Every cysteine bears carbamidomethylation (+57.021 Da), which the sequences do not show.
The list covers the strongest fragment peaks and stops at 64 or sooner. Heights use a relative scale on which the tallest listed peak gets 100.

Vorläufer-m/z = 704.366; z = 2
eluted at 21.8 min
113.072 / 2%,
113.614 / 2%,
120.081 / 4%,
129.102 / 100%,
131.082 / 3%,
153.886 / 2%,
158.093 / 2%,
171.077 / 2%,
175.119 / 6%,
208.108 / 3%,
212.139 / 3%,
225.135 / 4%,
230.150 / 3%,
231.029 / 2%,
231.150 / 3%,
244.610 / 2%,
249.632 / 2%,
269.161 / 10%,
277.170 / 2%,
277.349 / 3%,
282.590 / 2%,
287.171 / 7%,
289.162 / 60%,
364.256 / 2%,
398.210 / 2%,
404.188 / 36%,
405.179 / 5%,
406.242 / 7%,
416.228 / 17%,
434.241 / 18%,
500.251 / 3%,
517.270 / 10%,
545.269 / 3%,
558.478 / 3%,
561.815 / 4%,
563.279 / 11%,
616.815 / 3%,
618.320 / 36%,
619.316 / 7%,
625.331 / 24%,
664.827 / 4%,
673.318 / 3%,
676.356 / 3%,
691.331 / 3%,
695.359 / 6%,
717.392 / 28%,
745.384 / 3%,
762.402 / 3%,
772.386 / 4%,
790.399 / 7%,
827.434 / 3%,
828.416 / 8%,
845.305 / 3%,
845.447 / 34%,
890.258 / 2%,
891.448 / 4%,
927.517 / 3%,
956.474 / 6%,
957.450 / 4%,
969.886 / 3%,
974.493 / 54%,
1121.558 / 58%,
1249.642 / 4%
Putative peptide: GTKFEQVTIN[Deamidated]GGR - 0.99
Mods: deamidation on N10; Formula: C60H98N18O21; Theoretical neutral mass: 1406.7154 Da; Bonds covered: 10 of 12; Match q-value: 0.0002
Matched peaks:
y1: 175.119
y3: 289.162
y4: 404.188
y5: 517.270
y6: 618.320
y7: 717.392
y8: 845.447
y9: 974.493
y10: 1121.558
y11: 1249.642
y11++: 625.331
b3: 287.171
b4: 434.241
b5: 563.279
b6: 691.331
b7: 790.399
b8: 891.448
y1-NH3: 158.093
y5-NH3: 500.251
y8-H2O: 827.434
y8-NH3: 828.416
y9-H2O: 956.474
y9-NH3: 957.450
y11-NH3++: 616.815
b3-H2O: 269.161
b4-H2O: 416.228
b5-H2O: 545.269
b6-H2O: 673.318
b7-H2O: 772.386
a2: 131.082
a4: 406.242
precursor-H2O++: 695.359
int TK-H2O: 212.139
int TK: 230.150
int FEQ: 405.179
F immonium: 120.081

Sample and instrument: Species in the dataset: Anaerostipes caccae and Pseudoramibacter alactolyticus. Recorded for this sample: material: cells; time: mid-exponential phase. The sample was digested using trypsin. Precursors were fragmented using HCD; instrument: Q Exactive.